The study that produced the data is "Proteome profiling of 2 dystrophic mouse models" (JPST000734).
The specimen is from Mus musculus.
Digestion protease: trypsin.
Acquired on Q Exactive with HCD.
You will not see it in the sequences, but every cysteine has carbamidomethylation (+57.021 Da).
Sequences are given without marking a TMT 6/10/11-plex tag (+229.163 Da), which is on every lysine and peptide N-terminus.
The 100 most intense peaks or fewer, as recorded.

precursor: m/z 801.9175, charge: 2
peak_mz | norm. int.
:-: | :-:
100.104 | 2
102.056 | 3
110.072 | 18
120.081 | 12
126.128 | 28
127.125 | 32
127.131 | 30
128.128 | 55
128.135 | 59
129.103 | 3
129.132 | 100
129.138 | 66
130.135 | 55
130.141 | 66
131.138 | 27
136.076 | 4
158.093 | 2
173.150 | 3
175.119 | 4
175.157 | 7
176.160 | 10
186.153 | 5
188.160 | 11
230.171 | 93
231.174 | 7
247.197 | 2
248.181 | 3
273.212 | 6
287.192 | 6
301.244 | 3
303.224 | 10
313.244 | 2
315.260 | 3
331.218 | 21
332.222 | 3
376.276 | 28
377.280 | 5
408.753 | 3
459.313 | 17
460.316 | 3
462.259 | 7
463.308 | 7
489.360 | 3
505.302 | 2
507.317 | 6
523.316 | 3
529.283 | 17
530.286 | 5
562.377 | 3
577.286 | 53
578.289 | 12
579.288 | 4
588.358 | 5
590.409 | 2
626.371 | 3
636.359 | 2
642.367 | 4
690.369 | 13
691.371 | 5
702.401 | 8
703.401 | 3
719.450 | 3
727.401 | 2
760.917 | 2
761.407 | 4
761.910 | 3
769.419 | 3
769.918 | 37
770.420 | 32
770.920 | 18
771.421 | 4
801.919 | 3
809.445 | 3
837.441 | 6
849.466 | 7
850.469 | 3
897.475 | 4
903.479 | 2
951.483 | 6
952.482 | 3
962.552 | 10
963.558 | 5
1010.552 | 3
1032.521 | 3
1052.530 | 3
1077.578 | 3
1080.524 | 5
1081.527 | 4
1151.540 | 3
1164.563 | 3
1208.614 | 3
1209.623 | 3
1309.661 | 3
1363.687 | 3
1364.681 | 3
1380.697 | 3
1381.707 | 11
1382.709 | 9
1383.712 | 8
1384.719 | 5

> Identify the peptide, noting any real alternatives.
#1 TMDIFNEM[Oxidation]K, 99%

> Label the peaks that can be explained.
129.132 reporter
230.171 tag ion
129.138 reporter
130.141 reporter
128.135 reporter
130.135 reporter
128.128 reporter
577.286 b3
769.918 parent-CH4SO++
770.420 parent-CH4SO++ isotope
127.125 reporter
127.131 reporter
376.276 y1
126.128 reporter
131.138 reporter
331.218 b1
770.920 parent-CH4SO++ 2nd isotope
459.313 y2-CH4SO
690.369 b4
578.289 b3 isotope
120.081 imm(F)
303.224 a1
962.552 y6-CH4SO
702.401 y4-CH4SO
231.174 tag ion isotope
849.466 y5-CH4SO
462.259 b2
951.483 b6
837.441 b5
377.280 y1 isotope
963.558 y6-CH4SO isotope
588.358 y3-CH4SO
691.371 b4 isotope
1080.524 b7
1081.527 b7 isotope
771.421 parent-CH4SO++ 3rd isotope
579.288 b3 2nd isotope
850.469 y5-CH4SO isotope
952.482 b6 isotope
460.316 y2-CH4SO isotope
1208.614 y8-CH4SO
1077.578 y7-CH4SO
703.401 y4-CH4SO isotope
1209.623 y8-CH4SO isotope
1052.530 a7
801.919 parent++
809.445 a5
102.056 imm(E)
332.222 b1 isotope
523.316 y2
505.302 y2-H2O

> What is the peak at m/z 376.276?
m/z 376.276 is identified as y1, representing the last residue (K), charge 1+.

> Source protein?
Reticulon-4 (Rtn4, Q99P72), residues 348 to 356.